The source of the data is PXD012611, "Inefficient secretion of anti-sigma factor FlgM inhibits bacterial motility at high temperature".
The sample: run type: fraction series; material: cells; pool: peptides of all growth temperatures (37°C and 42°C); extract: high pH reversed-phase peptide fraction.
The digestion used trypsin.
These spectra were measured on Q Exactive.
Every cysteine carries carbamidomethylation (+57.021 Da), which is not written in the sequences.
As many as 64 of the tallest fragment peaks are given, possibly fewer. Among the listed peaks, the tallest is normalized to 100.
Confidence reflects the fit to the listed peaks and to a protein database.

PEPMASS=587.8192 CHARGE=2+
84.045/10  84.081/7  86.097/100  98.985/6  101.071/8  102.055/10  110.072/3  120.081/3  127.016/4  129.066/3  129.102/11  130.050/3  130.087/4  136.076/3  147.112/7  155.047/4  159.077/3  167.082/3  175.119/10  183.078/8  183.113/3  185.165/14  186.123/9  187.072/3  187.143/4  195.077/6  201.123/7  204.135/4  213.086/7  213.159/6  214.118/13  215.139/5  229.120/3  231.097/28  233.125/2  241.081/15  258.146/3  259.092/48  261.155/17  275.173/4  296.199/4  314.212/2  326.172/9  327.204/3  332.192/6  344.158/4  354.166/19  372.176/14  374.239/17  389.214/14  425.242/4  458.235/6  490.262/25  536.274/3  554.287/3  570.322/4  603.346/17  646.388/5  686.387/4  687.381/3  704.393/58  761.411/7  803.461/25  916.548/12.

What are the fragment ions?
84.045 → Imm-E-H2O
84.081 → Imm-K-NH3
86.097 → Imm-L/I
101.071 → Imm-Q
102.055 → a1
129.102 → y1-H2O
130.087 → y1-NH3
147.112 → y1
159.077 → internal TG
183.113 → internal VT-H2O
185.165 → internal LV-CO
187.143 → internal TL-CO
201.123 → internal VT
213.159 → internal LV
215.139 → internal TL
231.097 → a2
241.081 → b2-H2O
258.146 → y2-NH3
259.092 → b2
275.173 → y2
332.192 → y3
344.158 → internal TGGQ
354.166 → b3-H2O
372.176 → b3
389.214 → y4
490.262 → y5
554.287 → b5-H2O
603.346 → y6
686.387 → y7-H2O
704.393 → y7
803.461 → y8
916.548 → y9

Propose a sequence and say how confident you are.
EELVTLTGGQK
Confidence in the match: confident

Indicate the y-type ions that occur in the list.
y1, y2, y3, y4, y5, y6, y7, y8 and y9.

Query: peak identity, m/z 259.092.
m/z 259.092 is identified as b2, representing the first 2 residues (EE), charge 1+.

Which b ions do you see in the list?
b2 and b3.

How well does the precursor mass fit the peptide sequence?
Expected m/z 587.8193; deviation -0.2 ppm.